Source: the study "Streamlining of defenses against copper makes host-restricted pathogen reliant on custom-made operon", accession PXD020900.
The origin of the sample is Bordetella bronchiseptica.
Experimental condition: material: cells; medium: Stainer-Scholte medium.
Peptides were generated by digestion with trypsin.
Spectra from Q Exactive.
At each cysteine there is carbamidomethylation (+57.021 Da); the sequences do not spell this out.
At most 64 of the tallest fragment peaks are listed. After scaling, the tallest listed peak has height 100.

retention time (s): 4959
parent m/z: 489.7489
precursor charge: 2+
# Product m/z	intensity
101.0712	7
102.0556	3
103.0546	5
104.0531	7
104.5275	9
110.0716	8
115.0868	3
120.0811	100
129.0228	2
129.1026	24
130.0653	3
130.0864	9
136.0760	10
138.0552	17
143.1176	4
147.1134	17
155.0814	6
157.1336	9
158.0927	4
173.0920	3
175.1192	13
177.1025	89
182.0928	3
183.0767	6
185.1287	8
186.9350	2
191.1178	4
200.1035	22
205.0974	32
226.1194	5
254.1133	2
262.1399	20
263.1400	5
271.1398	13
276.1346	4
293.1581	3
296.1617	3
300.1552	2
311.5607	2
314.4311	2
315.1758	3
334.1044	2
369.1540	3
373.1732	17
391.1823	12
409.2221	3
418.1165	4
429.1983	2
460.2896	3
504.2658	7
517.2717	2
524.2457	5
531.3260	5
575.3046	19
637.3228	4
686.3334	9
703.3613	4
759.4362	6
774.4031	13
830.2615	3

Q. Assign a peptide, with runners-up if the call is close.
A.
- GFAQAIEDK, probability 99%

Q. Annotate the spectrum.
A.
101.0712 immonium Q
102.0556 immonium E
120.0811 immonium F
129.1026 y1-H2O
130.0864 y1-NH3
147.1134 y1
157.1336 internal AI-CO
177.1025 a2
185.1287 internal AI
200.1035 internal AQ
205.0974 b2
262.1399 y2
271.1398 internal AQA
276.1346 b3
373.1732 y3-H2O
391.1823 y3
429.1983 internal AIED
504.2658 y4
575.3046 y5
686.3334 y6-NH3
703.3613 y6
774.4031 y7

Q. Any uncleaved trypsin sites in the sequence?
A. Missed cleavages: none.